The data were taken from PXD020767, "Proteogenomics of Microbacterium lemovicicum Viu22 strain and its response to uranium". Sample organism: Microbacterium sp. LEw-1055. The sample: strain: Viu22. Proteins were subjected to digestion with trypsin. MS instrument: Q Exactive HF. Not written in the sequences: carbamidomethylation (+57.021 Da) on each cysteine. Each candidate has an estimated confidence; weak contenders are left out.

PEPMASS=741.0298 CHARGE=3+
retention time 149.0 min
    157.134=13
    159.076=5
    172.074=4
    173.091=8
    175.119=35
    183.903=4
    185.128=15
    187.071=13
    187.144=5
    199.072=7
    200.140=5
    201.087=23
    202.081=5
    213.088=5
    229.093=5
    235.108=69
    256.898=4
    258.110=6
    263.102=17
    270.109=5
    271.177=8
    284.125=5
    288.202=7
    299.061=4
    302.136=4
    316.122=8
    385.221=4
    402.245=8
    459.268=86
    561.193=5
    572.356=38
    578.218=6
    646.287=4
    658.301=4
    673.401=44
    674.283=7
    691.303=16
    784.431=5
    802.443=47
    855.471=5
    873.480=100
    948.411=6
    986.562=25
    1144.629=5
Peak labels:
y1 +R	175.119
y2 +L	288.202
y3 +N	402.245
y4 +G	459.268
y5 +I	572.356
y6 +T	673.401
y7 +E	802.443
y8 +A	873.480
y9 +I	986.562
y11 +SA	1144.629
b2 +DF	263.102
b5 +SNN	578.218
b6 +I	691.303
b9 +ADA	948.411
y2-NH3	271.177
y3-NH3	385.221
y7-H2O	784.431
y8-H2O	855.471
b5-NH3	561.193
b6-NH3	674.283
a2	235.108
int(IA-CO)	157.134
int(SA)	159.076
int(AE-CO)	173.091
int(IA)	185.128
int(AD)	187.071
int(AE)	201.087
int(SN)	202.081
int(NN)	229.093
int(ADA)	258.110
int(AET-H2O)	284.125
int(AET)	302.136
Top candidate: DFSNNIADAESAIAETIGNLR
Probability correct: 99%
Next best: none found
PTMs: none
Elemental formula: C93H149N27O36
Mass error: +0.8 ppm
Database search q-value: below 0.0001
Measured neutral mass: 2220.068 Da